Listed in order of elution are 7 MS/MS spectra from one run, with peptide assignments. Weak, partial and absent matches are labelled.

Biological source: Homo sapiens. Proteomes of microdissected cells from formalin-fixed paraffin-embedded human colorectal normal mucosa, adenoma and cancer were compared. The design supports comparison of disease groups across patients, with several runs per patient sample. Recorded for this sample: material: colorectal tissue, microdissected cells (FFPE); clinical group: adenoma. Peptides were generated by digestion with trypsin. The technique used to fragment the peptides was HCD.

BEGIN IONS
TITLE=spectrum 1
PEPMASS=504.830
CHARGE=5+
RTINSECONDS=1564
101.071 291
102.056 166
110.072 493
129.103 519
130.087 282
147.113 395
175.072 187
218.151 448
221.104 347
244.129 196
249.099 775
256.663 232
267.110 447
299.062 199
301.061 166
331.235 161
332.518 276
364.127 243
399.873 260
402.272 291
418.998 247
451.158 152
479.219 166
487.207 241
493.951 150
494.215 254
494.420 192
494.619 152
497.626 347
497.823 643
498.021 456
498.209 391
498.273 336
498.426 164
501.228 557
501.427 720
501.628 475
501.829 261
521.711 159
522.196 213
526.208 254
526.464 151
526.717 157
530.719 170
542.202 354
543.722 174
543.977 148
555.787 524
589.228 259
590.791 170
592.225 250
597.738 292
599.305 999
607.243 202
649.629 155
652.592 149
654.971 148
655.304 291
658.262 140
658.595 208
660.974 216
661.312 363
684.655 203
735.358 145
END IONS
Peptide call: EHDSAEGSHTSGQSN(+0.98)GRDHQALAK [85%]
Identified fragments: 147.113 (y1) | 218.151 (y2) | 331.235 (y3) | 402.272 (y4) | 498.273 (y9++) | 332.518 (y9+++) | 555.787 (y10++) | 599.305 (y11++) | 399.873 (y11+++) | 735.358 (y14++) | 660.974 (y19+++) | 684.655 (y20+++) | 267.110 (b2) | 526.208 (b10++) | 129.103 (y1-H2O) | 130.087 (y1-NH3) | 590.791 (y11-NH3++) | 249.099 (b2-H2O) | 364.127 (b3-H2O) | 451.158 (b4-H2O) | 522.196 (b5-H2O) | 589.228 (b12-H2O++) | 102.056 (a1) | 501.228 (parent-H2O^5) | 501.427 (parent-NH3^5) | 101.071 (imm Q) | 110.072 (imm H) | 501.628 (parent-NH3^5 isotope) | 501.829 (parent-NH3^5 2nd isotope) | 661.312 (y19+++ isotope)

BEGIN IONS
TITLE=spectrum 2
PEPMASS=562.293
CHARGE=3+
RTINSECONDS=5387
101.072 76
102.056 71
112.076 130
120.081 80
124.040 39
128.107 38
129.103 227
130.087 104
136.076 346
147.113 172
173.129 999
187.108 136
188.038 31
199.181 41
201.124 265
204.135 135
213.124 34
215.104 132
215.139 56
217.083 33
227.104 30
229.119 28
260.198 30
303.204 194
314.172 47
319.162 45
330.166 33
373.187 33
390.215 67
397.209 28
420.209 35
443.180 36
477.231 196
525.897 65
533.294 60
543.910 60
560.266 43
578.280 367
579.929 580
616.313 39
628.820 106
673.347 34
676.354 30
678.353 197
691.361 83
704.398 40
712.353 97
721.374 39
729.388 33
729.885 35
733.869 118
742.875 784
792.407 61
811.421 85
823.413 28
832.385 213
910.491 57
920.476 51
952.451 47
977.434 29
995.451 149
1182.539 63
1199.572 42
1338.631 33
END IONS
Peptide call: TVEVGRAYFETERK [90%]
Identified fragments: 147.113 (y1) | 533.294 (y4) | 628.820 (y10++) | 678.353 (y11++) | 742.875 (y12++) | 792.407 (y13++) | 201.124 (b2) | 330.166 (b3) | 129.103 (y1-H2O) | 130.087 (y1-NH3) | 733.869 (y12-H2O++) | 173.129 (a2) | 229.119 (internal VE) | 102.056 (imm E) | 120.081 (imm F) | 136.076 (imm Y)

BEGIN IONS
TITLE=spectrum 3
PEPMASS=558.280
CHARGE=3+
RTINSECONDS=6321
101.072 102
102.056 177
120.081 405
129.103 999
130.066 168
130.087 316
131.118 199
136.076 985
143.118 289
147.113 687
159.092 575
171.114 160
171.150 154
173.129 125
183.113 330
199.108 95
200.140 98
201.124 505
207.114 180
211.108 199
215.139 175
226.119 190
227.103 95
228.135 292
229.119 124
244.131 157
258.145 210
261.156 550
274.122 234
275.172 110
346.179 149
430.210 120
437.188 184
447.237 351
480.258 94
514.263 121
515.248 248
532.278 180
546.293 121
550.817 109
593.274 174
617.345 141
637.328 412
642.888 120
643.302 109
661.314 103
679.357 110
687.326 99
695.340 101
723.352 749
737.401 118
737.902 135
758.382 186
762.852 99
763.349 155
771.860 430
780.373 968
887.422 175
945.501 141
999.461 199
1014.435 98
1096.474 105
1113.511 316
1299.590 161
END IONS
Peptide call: INGDWQRADAVWNK [99%]
Identified fragments: 147.113 (y1) | 261.156 (y2) | 447.237 (y3) | 617.345 (y5) | 480.258 (y8++) | 637.328 (y10++) | 723.352 (y12++) | 780.373 (y13++) | 228.135 (b2) | 129.103 (y1-H2O) | 130.087 (y1-NH3) | 244.131 (y2-NH3) | 430.210 (y3-NH3) | 771.860 (y13-NH3++) | 211.108 (b2-NH3) | 200.140 (a2) | 101.072 (imm Q) | 159.092 (imm W)

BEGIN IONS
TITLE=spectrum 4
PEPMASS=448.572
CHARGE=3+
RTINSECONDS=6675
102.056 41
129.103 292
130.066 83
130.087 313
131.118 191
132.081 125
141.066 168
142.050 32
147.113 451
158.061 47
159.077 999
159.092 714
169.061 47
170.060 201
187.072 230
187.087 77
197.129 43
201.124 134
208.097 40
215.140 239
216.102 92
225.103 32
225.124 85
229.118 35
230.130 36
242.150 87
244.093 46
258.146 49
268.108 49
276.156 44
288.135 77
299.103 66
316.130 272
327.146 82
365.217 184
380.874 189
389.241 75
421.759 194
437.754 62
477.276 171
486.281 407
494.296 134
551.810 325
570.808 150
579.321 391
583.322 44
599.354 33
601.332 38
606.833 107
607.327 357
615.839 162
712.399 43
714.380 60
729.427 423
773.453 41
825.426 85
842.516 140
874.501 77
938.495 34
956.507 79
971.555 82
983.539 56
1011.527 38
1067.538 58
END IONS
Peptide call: DAWEIPRESIK [65%]; DAWEIPRESLK [35%]
The sequence fits with Ile and with Leu.
Identified fragments for the first candidate: 147.113 (y1) | 729.427 (y6) | 365.217 (y6++) | 842.516 (y7) | 421.759 (y7++) | 971.555 (y8) | 486.281 (y8++) | 579.321 (y9++) | 187.072 (b2) | 129.103 (y1-H2O) | 130.087 (y1-NH3) | 230.130 (y4-NH3++) | 712.399 (y6-NH3) | 477.276 (y8-H2O++) | 570.808 (y9-NH3++) | 169.061 (b2-H2O) | 159.077 (a2) | 201.124 (internal SI) | 288.135 (internal WE-CO) | 316.130 (internal WE) | 583.322 (internal PRESI) | 102.056 (imm E) | 159.092 (imm W)

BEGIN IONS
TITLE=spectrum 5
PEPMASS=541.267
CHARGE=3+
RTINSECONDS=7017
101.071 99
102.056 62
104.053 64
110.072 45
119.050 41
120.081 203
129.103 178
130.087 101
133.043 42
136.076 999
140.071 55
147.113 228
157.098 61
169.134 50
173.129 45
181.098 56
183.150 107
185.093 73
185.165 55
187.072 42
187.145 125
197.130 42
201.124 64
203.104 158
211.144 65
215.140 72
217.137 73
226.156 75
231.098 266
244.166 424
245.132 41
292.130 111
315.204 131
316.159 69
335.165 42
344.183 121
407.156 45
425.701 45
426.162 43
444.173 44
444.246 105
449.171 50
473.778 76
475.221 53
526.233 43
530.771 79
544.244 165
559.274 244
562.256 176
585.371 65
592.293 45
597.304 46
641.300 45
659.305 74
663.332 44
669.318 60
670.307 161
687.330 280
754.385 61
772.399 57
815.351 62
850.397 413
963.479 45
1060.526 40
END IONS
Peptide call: TEIMSPLYQDEAPK [99%]
Identified fragments: 147.113 (y1) | 244.166 (y2) | 315.204 (y3) | 444.246 (y4) | 559.274 (y5) | 687.330 (y6) | 850.397 (y7) | 425.701 (y7++) | 963.479 (y8) | 1060.526 (y9) | 530.771 (y9++) | 231.098 (b2) | 344.183 (b3) | 475.221 (b4) | 562.256 (b5) | 659.305 (b6) | 772.399 (b7) | 129.103 (y1-H2O) | 130.087 (y1-NH3) | 226.156 (y2-H2O) | 669.318 (y6-H2O) | 670.307 (y6-NH3) | 335.165 (y6-H2O++) | 544.244 (b5-H2O) | 641.300 (b6-H2O) | 754.385 (b7-H2O) | 203.104 (a2) | 157.098 (internal SP-CO) | 183.150 (internal PL-CO) | 185.093 (internal SP) | 211.144 (internal PL) | 217.137 (internal IM-CO) | 245.132 (internal IM) | 292.130 (internal YQ) | 407.156 (internal YQD) | 444.173 (internal QDEA) | 101.071 (imm Q) | 102.056 (imm E) | 104.053 (imm M) | 136.076 (imm Y)

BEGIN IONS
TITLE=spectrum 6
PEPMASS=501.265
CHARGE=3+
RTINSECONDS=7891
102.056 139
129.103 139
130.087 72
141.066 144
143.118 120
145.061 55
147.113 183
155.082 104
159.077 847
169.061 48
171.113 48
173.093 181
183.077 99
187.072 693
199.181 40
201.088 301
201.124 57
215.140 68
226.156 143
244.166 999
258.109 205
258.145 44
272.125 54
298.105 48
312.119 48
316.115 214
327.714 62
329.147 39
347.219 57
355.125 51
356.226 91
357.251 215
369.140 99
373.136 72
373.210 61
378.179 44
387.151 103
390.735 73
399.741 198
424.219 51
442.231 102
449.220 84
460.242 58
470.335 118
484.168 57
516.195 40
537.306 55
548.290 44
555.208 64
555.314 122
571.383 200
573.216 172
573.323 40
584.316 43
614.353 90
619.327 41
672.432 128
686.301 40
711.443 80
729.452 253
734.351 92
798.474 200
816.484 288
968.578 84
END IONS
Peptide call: DAEAEGLSGTTLLPK [99%]
Identified fragments: 147.113 (y1) | 244.166 (y2) | 357.251 (y3) | 470.335 (y4) | 571.383 (y5) | 672.432 (y6) | 729.452 (y7) | 816.484 (y8) | 187.072 (b2) | 316.115 (b3) | 387.151 (b4) | 516.195 (b5) | 573.216 (b6) | 686.301 (b7) | 129.103 (y1-H2O) | 130.087 (y1-NH3) | 226.156 (y2-H2O) | 327.714 (y6-H2O++) | 711.443 (y7-H2O) | 356.226 (y7-H2O++) | 798.474 (y8-H2O) | 399.741 (y8-H2O++) | 968.578 (y10-H2O) | 169.061 (b2-H2O) | 298.105 (b3-H2O) | 369.140 (b4-H2O) | 555.208 (b6-H2O) | 159.077 (a2) | 143.118 (internal GL-CO) | 145.061 (internal SG) | 171.113 (internal GL) | 173.093 (internal AE-CO) | 183.077 (internal AE-H2O) | 201.088 (internal AE) | 201.124 (internal LS) | 215.140 (internal TL) | 258.109 (internal AEG) | 258.145 (internal GLS) | 272.125 (internal AEA) | 373.210 (internal GTTL) | 102.056 (imm E)

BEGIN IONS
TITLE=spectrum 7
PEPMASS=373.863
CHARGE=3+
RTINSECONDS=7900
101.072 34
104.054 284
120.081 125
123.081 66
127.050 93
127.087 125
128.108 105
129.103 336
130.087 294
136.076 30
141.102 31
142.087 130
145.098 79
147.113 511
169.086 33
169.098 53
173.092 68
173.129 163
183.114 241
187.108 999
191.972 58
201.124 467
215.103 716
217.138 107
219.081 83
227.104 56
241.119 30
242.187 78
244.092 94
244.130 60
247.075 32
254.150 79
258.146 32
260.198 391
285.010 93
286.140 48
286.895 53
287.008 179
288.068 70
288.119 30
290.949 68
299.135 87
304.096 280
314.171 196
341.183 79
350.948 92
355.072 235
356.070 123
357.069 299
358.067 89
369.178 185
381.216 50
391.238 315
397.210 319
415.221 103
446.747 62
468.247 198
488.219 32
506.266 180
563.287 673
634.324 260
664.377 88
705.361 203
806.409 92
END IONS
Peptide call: DVVTAAGDMLK [99%]
Identified fragments: 147.113 (y1) | 260.198 (y2) | 391.238 (y3) | 506.266 (y4) | 563.287 (y5) | 634.324 (y6) | 705.361 (y7) | 806.409 (y8) | 215.103 (b2) | 314.171 (b3) | 415.221 (b4) | 129.103 (y1-H2O) | 130.087 (y1-NH3) | 242.187 (y2-H2O) | 397.210 (b4-H2O) | 468.247 (b5-H2O) | 187.108 (a2) | 145.098 (internal TA-CO) | 173.092 (internal TA) | 173.129 (internal VT-CO) | 183.114 (internal VT-H2O) | 201.124 (internal VT) | 219.081 (internal DM-CO) | 244.092 (internal AGD) | 244.130 (internal TAA) | 247.075 (internal DM) | 304.096 (internal GDM) | 104.054 (imm M)